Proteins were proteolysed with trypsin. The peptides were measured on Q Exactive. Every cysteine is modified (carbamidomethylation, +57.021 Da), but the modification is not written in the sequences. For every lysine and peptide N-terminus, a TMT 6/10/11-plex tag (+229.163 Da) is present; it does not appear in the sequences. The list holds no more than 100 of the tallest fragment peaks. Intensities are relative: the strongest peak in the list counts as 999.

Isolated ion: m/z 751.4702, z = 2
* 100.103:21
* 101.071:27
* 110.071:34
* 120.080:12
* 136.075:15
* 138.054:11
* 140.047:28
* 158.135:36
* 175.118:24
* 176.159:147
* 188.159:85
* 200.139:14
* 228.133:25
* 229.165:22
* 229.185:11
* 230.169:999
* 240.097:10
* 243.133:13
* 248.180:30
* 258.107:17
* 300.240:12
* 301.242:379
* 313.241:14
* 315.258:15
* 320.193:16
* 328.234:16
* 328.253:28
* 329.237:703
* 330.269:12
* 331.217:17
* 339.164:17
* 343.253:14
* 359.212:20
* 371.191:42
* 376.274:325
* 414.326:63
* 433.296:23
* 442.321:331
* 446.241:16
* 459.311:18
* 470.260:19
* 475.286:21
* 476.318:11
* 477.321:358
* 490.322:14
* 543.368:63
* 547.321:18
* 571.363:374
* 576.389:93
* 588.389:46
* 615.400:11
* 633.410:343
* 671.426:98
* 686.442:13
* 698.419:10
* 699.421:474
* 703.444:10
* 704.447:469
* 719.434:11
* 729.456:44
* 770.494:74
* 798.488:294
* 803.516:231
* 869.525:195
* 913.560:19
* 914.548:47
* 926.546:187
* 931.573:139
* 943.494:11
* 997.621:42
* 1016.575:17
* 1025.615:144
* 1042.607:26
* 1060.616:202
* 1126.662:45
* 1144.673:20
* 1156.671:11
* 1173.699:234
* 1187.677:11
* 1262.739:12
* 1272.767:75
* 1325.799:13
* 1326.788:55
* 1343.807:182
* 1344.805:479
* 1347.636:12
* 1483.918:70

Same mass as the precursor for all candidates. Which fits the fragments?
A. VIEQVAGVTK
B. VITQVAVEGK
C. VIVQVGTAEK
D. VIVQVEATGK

Answer A: VIEQVAGVTK.

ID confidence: high
Peak labels:
| m/z | ion |
|---|---|
| 376.27 | y1 |
| 477.32 | y2 |
| 576.39 | y3 |
| 633.41 | y4 |
| 704.45 | y5 |
| 803.52 | y6 |
| 931.57 | y7 |
| 1060.62 | y8 |
| 1173.70 | y9 |
| 329.24 | b1 |
| 442.32 | b2 |
| 571.36 | b3 |
| 699.42 | b4 |
| 798.49 | b5 |
| 869.53 | b6 |
| 926.55 | b7 |
| 1025.62 | b8 |
| 1126.66 | b9 |
| 459.31 | y2-H2O |
| 615.40 | y4-H2O |
| 686.44 | y5-H2O |
| 913.56 | y7-H2O |
| 914.55 | y7-NH3 |
| 1042.61 | y8-H2O |
| 1156.67 | y9-NH3 |
| 301.24 | a1 |
| 414.33 | a2 |
| 543.37 | a3 |
| 671.43 | a4 |
| 770.49 | a5 |
| 997.62 | a8 |
| 200.14 | int QV-CO |
| 228.13 | int QV |
| 240.10 | int EQ-H2O |
| 243.13 | int IE |
| 258.11 | int EQ |
| 371.19 | int IEQ |
| 470.26 | int IEQV |
| 101.07 | immonium Q |
| 230.17 | cleaved tag |